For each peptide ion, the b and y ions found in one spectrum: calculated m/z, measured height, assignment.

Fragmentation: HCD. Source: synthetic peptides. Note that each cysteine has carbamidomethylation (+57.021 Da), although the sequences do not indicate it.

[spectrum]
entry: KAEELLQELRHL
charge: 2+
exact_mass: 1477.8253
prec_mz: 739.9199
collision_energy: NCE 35
m/z;height;annotation
132.102;4;y1
200.139;22;b2
269.161;49;y2
329.182;22;b3
425.262;30;y3
454.769;3;y7++
458.225;16;b4
538.346;54;y4
571.309;22;b5
575.833;3;y9++
605.843;14;b10++
667.389;41;y5
674.373;14;b11++
675.872;9;y11++
684.393;14;b6
795.447;97;y6
812.451;6;b7
908.531;100;y7
941.494;7;b8
1021.615;58;y8
1054.578;4;b9
1150.658;40;y9
1210.679;10;b10
1279.700;36;y10
1350.738;39;y11

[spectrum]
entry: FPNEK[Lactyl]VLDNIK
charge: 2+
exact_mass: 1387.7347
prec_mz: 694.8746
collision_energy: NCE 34
m/z;height;annotation
147.113;100;y1
245.128;20;b2
260.197;33;y2
374.240;34;y3
488.214;10;b4
489.267;29;y4
602.351;47;y5
621.340;83;y10++
688.330;21;b5
701.419;47;y6
787.398;26;b6
901.535;31;y7
1015.509;14;b8
1030.578;26;y8
1129.552;25;b9
1144.621;67;y9

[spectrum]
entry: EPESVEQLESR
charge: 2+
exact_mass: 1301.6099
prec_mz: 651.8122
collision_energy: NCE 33
m/z;height;annotation
175.119;46;y1
227.103;21;b2
262.151;33;y2
356.145;8;b3
391.194;18;y3
504.278;18;y4
632.336;30;y5
761.379;100;y6
860.447;9;y7
947.479;10;y8
1076.522;5;y9

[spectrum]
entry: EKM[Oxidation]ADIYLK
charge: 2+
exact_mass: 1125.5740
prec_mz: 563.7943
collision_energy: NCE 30
m/z;height;annotation
147.113;80;y1
258.145;13;b2
260.197;51;y2
405.180;9;b3
423.260;39;y3
435.225;6;y7++
476.217;2;b4
499.273;43;y8++
536.344;49;y4
591.244;10;b5
651.371;30;y5
704.328;6;b6
722.408;72;y6
867.392;13;b7
869.444;100;y7
980.476;8;b8

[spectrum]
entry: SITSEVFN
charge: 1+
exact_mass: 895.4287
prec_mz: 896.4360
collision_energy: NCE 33
m/z;height;annotation
133.061;26;y1
201.123;100;b2
280.129;79;y2
302.171;92;b3
379.198;15;y3
389.203;45;b4
518.246;50;b5
617.314;21;b6